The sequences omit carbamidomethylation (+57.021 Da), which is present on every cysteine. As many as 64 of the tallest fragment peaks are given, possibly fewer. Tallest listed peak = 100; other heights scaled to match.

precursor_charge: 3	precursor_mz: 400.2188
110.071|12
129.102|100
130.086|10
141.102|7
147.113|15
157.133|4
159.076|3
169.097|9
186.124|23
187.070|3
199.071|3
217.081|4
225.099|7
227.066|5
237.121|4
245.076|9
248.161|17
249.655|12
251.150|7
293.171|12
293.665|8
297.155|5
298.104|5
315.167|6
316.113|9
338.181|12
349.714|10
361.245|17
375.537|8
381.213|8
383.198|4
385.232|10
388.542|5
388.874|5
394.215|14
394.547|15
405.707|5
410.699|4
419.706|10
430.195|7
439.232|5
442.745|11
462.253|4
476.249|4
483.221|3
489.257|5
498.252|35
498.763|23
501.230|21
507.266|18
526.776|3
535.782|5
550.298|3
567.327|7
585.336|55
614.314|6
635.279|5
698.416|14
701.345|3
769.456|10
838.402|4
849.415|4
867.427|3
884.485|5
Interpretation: GKEDALSHLTK
ID confidence: 99%
Mods: none | Molecular formula: C51H87N15O18 | Calculated mass: 1197.6354 Da | Matched intensity: 80% | Precursor neutral mass: 1197.635 Da | Residues the ladder does not order: none
Annotated peaks: 129.102: y1-H2O, 585.336: y5, 186.124: b2, 501.230: b5, 507.266: y9 2+, 248.161: y2, 361.245: y3, 147.113: y1, 394.547: precursor-NH3 3+, 698.416: y6, 394.215: precursor-H2O 3+, 110.071: immonium H, 338.181: LSH internal, 293.171: y5 2+, 249.655: y4 2+, 442.745: y8 2+, 130.086: y1-NH3, 769.456: y7, 349.714: y6 2+, 385.232: y7 2+, 419.706: b8 2+, 245.076: ED internal, 169.097: b2-NH3, 316.113: EDA internal, 381.213: y10 3+, 225.099: SH internal, 430.195: b4, 567.327: y5-H2O, 251.150: HL internal, 315.167: b3, 614.314: b6, 297.155: b3-H2O, 298.104: EDA-H2O internal, 439.232: SHLT internal, 884.485: y8, 227.066: ED-H2O internal, 410.699: b8-H2O 2+, 838.402: b8, 476.249: b9 2+, 217.081: ED-CO internal, 701.345: b7, 526.776: b10 2+, 159.076: DA-CO internal, 483.221: b5-H2O, 187.070: DA internal

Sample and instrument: Sample details: run type: standard. Fragmented using HCD. Sample: chemically synthesised peptides.